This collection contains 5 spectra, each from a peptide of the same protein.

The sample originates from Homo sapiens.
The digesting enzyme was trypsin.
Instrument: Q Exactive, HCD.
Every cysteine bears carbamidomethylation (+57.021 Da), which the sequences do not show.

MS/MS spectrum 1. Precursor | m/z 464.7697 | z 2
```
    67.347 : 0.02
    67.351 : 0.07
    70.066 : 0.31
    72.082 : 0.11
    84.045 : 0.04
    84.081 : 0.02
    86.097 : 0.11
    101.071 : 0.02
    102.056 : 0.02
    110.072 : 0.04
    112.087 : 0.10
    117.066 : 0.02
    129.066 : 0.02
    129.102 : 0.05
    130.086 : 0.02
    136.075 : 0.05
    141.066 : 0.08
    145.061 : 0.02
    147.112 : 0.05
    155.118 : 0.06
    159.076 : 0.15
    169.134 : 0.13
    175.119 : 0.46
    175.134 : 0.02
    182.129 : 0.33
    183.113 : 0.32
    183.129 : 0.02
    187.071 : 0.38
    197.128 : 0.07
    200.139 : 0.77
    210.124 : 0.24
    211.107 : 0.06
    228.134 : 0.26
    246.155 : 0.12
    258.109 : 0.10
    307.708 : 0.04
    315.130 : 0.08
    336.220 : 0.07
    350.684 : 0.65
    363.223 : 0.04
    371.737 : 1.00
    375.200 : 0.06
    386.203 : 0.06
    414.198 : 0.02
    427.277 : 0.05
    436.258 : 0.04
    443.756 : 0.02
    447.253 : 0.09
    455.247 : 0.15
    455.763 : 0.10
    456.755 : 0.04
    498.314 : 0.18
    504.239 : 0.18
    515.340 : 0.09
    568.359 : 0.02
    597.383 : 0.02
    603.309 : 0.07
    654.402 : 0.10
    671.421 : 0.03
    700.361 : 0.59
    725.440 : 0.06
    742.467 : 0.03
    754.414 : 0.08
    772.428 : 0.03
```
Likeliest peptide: GEAGVALRR (confident)
Identified fragments:
```
    67.347 : 0.02 "?"
    67.351 : 0.07 "?"
    70.066 : 0.31 "?"
    72.082 : 0.11 "immonium V"
    84.045 : 0.04 "immonium E-18"
    84.081 : 0.02 "?"
    86.097 : 0.11 "immonium L/I"
    101.071 : 0.02 "?"
    102.056 : 0.02 "immonium E"
    110.072 : 0.04 "?"
    112.087 : 0.10 "immonium R-17"
    117.066 : 0.02 "?"
    129.066 : 0.02 "?"
    129.102 : 0.05 "?"
    130.086 : 0.02 "?"
    136.075 : 0.05 "?"
    141.066 : 0.08 "?"
    145.061 : 0.02 "?"
    147.112 : 0.05 "?"
    155.118 : 0.06 "?"
    159.076 : 0.15 "a(2)"
    169.134 : 0.13 "?"
    175.119 : 0.46 "y(1)"
    175.134 : 0.02 "?"
    182.129 : 0.33 "?"
    183.113 : 0.32 "?"
    183.129 : 0.02 "?"
    187.071 : 0.38 "b(2)"
    197.128 : 0.07 "?"
    200.139 : 0.77 "?"
    210.124 : 0.24 "?"
    211.107 : 0.06 "?"
    228.134 : 0.26 "?"
    246.155 : 0.12 "?"
    258.109 : 0.10 "b(3)"
    307.708 : 0.04 "y(5)^2"
    315.130 : 0.08 "b(4)"
    336.220 : 0.07 "y(6)^2"
    350.684 : 0.65 "?"
    363.223 : 0.04 "y(7)-17^2"
    371.737 : 1.00 "y(7)^2"
    375.200 : 0.06 "?"
    386.203 : 0.06 "a(5)"
    414.198 : 0.02 "b(5)"
    427.277 : 0.05 "y(3)-17"
    436.258 : 0.04 "y(8)^2"
    443.756 : 0.02 "?"
    447.253 : 0.09 "?"
    455.247 : 0.15 "?"
    455.763 : 0.10 "precursor-18^2"
    456.755 : 0.04 "?"
    498.314 : 0.18 "y(4)-17"
    504.239 : 0.18 "?"
    515.340 : 0.09 "y(4)"
    568.359 : 0.02 "?"
    597.383 : 0.02 "y(5)-17"
    603.309 : 0.07 "?"
    654.402 : 0.10 "y(6)-17"
    671.421 : 0.03 "?"
    700.361 : 0.59 "?"
    725.440 : 0.06 "y(7)-17"
    742.467 : 0.03 "y(7)"
    754.414 : 0.08 "b(8)"
    772.428 : 0.03 "?"
```
Likely co-fragmented peptide: QVPVEEAR, charge 2, m/z 464.25; its peaks: b(2) 228.134, y(2) 246.155, y(3) 375.200, y(4) 504.239, y(5) 603.309, y(6) 700.361

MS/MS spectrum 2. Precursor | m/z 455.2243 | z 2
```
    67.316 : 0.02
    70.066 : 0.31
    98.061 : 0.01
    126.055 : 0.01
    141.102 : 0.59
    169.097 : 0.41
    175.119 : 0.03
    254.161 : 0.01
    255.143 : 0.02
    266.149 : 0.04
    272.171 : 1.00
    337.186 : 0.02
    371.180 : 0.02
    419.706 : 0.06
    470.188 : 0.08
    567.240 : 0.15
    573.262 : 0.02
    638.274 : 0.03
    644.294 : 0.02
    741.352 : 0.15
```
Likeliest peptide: APPAGEDPR (confident)
Identified fragments:
```
    67.316 : 0.02 "?"
    70.066 : 0.31 "immonium P"
    98.061 : 0.01 "?"
    126.055 : 0.01 "?"
    141.102 : 0.59 "a(2)"
    169.097 : 0.41 "b(2)"
    175.119 : 0.03 "y(1)"
    254.161 : 0.01 "y(2)-18"
    255.143 : 0.02 "y(2)-17"
    266.149 : 0.04 "b(3)"
    272.171 : 1.00 "y(2)"
    337.186 : 0.02 "b(4)"
    371.180 : 0.02 "y(7)^2"
    419.706 : 0.06 "y(8)^2"
    470.188 : 0.08 "PAGED internal"
    567.240 : 0.15 "PPAGED internal"
    573.262 : 0.02 "y(5)"
    638.274 : 0.03 "b(7)"
    644.294 : 0.02 "y(6)"
    741.352 : 0.15 "y(7)"
```

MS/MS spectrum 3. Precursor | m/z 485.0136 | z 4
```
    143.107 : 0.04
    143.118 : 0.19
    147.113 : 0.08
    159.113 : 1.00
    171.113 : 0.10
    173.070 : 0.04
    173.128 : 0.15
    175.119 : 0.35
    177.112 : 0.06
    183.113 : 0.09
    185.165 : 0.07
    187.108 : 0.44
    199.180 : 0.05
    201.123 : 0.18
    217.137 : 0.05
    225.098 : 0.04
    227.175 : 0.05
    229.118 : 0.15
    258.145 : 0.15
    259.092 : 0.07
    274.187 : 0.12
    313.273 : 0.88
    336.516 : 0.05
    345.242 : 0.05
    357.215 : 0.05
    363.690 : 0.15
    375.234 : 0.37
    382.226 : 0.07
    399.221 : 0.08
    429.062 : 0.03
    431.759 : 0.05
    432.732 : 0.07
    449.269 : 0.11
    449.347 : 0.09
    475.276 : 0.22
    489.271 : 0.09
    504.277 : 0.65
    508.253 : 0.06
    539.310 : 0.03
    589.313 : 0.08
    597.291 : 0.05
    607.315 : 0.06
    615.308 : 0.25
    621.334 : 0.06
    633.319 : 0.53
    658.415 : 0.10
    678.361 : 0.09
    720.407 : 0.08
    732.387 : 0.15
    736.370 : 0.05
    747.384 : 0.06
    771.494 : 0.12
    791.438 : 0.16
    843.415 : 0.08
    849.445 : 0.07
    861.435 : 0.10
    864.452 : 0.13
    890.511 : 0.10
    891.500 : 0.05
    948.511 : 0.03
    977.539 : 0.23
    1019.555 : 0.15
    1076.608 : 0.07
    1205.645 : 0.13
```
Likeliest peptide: SVAVLEHQLVEVEETVR (confident)
Identified fragments:
```
    143.107 : 0.04 "?"
    143.118 : 0.19 "VA-28 internal"
    147.113 : 0.08 "?"
    159.113 : 1.00 "a(2)"
    171.113 : 0.10 "VA internal"
    173.070 : 0.04 "?"
    173.128 : 0.15 "TV-28 internal"
    175.119 : 0.35 "y(1)"
    177.112 : 0.06 "?"
    183.113 : 0.09 "TV-18 internal"
    185.165 : 0.07 "?"
    187.108 : 0.44 "b(2)"
    199.180 : 0.05 "?"
    201.123 : 0.18 "TV internal"
    217.137 : 0.05 "?"
    225.098 : 0.04 "?"
    227.175 : 0.05 "?"
    229.118 : 0.15 "VE internal"
    258.145 : 0.15 "b(3)"
    259.092 : 0.07 "EE internal"
    274.187 : 0.12 "y(2)"
    313.273 : 0.88 "?"
    336.516 : 0.05 "?"
    345.242 : 0.05 "?"
    357.215 : 0.05 "b(4)"
    363.690 : 0.15 "?"
    375.234 : 0.37 "y(3)"
    382.226 : 0.07 "?"
    399.221 : 0.08 "?"
    429.062 : 0.03 "?"
    431.759 : 0.05 "?"
    432.732 : 0.07 "b(8)^2"
    449.269 : 0.11 "?"
    449.347 : 0.09 "?"
    475.276 : 0.22 "?"
    489.271 : 0.09 "b(9)^2"
    504.277 : 0.65 "y(4)"
    508.253 : 0.06 "LEHQ internal"
    539.310 : 0.03 "?"
    589.313 : 0.08 "?"
    597.291 : 0.05 "?"
    607.315 : 0.06 "?"
    615.308 : 0.25 "y(5)-18"
    621.334 : 0.06 "?"
    633.319 : 0.53 "y(5)"
    658.415 : 0.10 "?"
    678.361 : 0.09 "?"
    720.407 : 0.08 "?"
    732.387 : 0.15 "y(6)"
    736.370 : 0.05 "?"
    747.384 : 0.06 "?"
    771.494 : 0.12 "?"
    791.438 : 0.16 "?"
    843.415 : 0.08 "y(7)-18"
    849.445 : 0.07 "?"
    861.435 : 0.10 "y(7)"
    864.452 : 0.13 "b(8)"
    890.511 : 0.10 "?"
    891.500 : 0.05 "?"
    948.511 : 0.03 "?"
    977.539 : 0.23 "b(9)"
    1019.555 : 0.15 "?"
    1076.608 : 0.07 "b(10)"
    1205.645 : 0.13 "b(11)"
```

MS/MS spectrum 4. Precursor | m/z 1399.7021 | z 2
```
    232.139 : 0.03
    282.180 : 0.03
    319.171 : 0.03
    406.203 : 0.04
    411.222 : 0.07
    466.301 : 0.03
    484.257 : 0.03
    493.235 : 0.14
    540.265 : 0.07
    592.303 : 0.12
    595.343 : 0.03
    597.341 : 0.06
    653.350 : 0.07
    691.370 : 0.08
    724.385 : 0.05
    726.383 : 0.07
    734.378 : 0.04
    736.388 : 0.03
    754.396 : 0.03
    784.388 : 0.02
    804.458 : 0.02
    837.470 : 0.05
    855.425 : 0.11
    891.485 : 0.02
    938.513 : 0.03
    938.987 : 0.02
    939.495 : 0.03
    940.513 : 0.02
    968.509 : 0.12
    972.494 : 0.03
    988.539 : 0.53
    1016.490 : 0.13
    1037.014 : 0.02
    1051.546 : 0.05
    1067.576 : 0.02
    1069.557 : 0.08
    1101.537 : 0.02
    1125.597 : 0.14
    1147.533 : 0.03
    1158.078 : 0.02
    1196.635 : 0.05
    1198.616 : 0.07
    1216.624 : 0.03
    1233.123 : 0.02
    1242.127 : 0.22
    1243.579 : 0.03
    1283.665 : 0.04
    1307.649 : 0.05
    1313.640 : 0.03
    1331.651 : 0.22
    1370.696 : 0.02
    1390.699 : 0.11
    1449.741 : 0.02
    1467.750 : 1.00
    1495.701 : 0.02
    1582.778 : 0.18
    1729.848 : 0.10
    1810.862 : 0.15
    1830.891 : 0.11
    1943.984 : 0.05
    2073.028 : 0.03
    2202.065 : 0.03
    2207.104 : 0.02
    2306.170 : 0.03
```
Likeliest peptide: ALMPALEELTFDPSSAHPSLVVSSSGR (confident)
Identified fragments:
```
    232.139 : 0.03 "y(2)"
    282.180 : 0.03 "PAL internal"
    319.171 : 0.03 "y(3)"
    406.203 : 0.04 "y(4)"
    411.222 : 0.07 "PALE internal"
    466.301 : 0.03 "?"
    484.257 : 0.03 "b(5)"
    493.235 : 0.14 "y(5)"
    540.265 : 0.07 "PALEE internal"
    592.303 : 0.12 "y(6)"
    595.343 : 0.03 "?"
    597.341 : 0.06 "b(6)"
    653.350 : 0.07 "PALEEL internal"
    691.370 : 0.08 "y(7)"
    724.385 : 0.05 "?"
    726.383 : 0.07 "b(7)"
    734.378 : 0.04 "y(15)^2"
    736.388 : 0.03 "?"
    754.396 : 0.03 "?"
    784.388 : 0.02 "?"
    804.458 : 0.02 "y(8)"
    837.470 : 0.05 "?"
    855.425 : 0.11 "b(8)"
    891.485 : 0.02 "y(9)"
    938.513 : 0.03 "?"
    938.987 : 0.02 "?"
    939.495 : 0.03 "?"
    940.513 : 0.02 "a(9)"
    968.509 : 0.12 "b(9)"
    972.494 : 0.03 "y(19)^2"
    988.539 : 0.53 "y(10)"
    1016.490 : 0.13 "?"
    1037.014 : 0.02 "y(20)^2"
    1051.546 : 0.05 "b(10)-18"
    1067.576 : 0.02 "?"
    1069.557 : 0.08 "b(10)"
    1101.537 : 0.02 "y(21)^2"
    1125.597 : 0.14 "y(11)"
    1147.533 : 0.03 "?"
    1158.078 : 0.02 "y(22)^2"
    1196.635 : 0.05 "y(12)"
    1198.616 : 0.07 "b(11)-18"
    1216.624 : 0.03 "b(11)"
    1233.123 : 0.02 "y(24)-18^2"
    1242.127 : 0.22 "y(24)^2"
    1243.579 : 0.03 "?"
    1283.665 : 0.04 "y(13)"
    1307.649 : 0.05 "y(25)^2"
    1313.640 : 0.03 "b(12)-18"
    1331.651 : 0.22 "b(12)"
    1370.696 : 0.02 "y(14)"
    1390.699 : 0.11 "precursor-18^2"
    1449.741 : 0.02 "y(15)-18"
    1467.750 : 1.00 "y(15)"
    1495.701 : 0.02 "?"
    1582.778 : 0.18 "y(16)"
    1729.848 : 0.10 "y(17)"
    1810.862 : 0.15 "b(17)"
    1830.891 : 0.11 "y(18)"
    1943.984 : 0.05 "y(19)"
    2073.028 : 0.03 "y(20)"
    2202.065 : 0.03 "y(21)"
    2207.104 : 0.02 "b(21)"
    2306.170 : 0.03 "b(22)"
```

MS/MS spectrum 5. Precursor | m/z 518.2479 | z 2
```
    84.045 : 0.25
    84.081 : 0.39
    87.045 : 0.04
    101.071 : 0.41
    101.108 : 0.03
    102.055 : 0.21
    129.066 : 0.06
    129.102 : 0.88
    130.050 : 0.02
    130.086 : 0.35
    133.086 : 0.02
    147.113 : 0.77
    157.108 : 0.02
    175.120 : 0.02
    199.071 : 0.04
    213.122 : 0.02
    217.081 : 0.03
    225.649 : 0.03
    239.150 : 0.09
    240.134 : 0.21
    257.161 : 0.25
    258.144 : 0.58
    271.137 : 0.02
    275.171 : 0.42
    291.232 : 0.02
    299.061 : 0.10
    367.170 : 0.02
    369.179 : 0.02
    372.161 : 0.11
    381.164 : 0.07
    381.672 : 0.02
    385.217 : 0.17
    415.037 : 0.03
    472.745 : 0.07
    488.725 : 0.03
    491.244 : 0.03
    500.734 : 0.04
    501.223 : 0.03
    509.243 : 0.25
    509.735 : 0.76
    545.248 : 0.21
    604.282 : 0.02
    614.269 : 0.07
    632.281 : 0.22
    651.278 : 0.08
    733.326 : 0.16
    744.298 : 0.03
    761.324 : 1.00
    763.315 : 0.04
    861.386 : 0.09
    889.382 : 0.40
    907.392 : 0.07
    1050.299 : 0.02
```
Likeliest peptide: RVECSEQK (confident)
Identified fragments:
```
    84.045 : 0.25 "immonium E-18"
    84.081 : 0.39 "immonium K-17"
    87.045 : 0.04 "?"
    101.071 : 0.41 "immonium Q"
    101.108 : 0.03 "immonium K"
    102.055 : 0.21 "immonium E"
    129.066 : 0.06 "?"
    129.102 : 0.88 "y(1)-18"
    130.050 : 0.02 "?"
    130.086 : 0.35 "y(1)-17"
    133.086 : 0.02 "?"
    147.113 : 0.77 "y(1)"
    157.108 : 0.02 "?"
    175.120 : 0.02 "?"
    199.071 : 0.04 "SE-18 internal"
    213.122 : 0.02 "?"
    217.081 : 0.03 "SE internal"
    225.649 : 0.03 "?"
    239.150 : 0.09 "b(2)-17"
    240.134 : 0.21 "?"
    257.161 : 0.25 "y(2)-18"
    258.144 : 0.58 "y(2)-17"
    271.137 : 0.02 "?"
    275.171 : 0.42 "y(2)"
    291.232 : 0.02 "?"
    299.061 : 0.10 "?"
    367.170 : 0.02 "?"
    369.179 : 0.02 "?"
    372.161 : 0.11 "b(6)-18^2"
    381.164 : 0.07 "b(6)^2"
    381.672 : 0.02 "?"
    385.217 : 0.17 "b(3)"
    415.037 : 0.03 "?"
    472.745 : 0.07 "?"
    488.725 : 0.03 "?"
    491.244 : 0.03 "y(4)"
    500.734 : 0.04 "?"
    501.223 : 0.03 "?"
    509.243 : 0.25 "precursor-18^2"
    509.735 : 0.76 "precursor-17^2"
    545.248 : 0.21 "b(4)"
    604.282 : 0.02 "a(5)"
    614.269 : 0.07 "b(5)-18"
    632.281 : 0.22 "b(5)"
    651.278 : 0.08 "y(5)"
    733.326 : 0.16 "a(6)"
    744.298 : 0.03 "b(6)-17"
    761.324 : 1.00 "b(6)"
    763.315 : 0.04 "?"
    861.386 : 0.09 "a(7)"
    889.382 : 0.40 "b(7)"
    907.392 : 0.07 "?"
    1050.299 : 0.02 "?"
```

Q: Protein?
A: Tripartite motif-containing protein 72 (TRIM72, Q6ZMU5).

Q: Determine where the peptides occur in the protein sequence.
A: SVAVLEHQLVEVEETVR (150-166), GEAGVALRR (199-207), ALMPALEELTFDPSSAHPSLVVSSSGR (283-309), RVECSEQK (310-317), APPAGEDPR (318-326).

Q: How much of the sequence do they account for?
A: Residue count: 70 covered of 477 total (15%).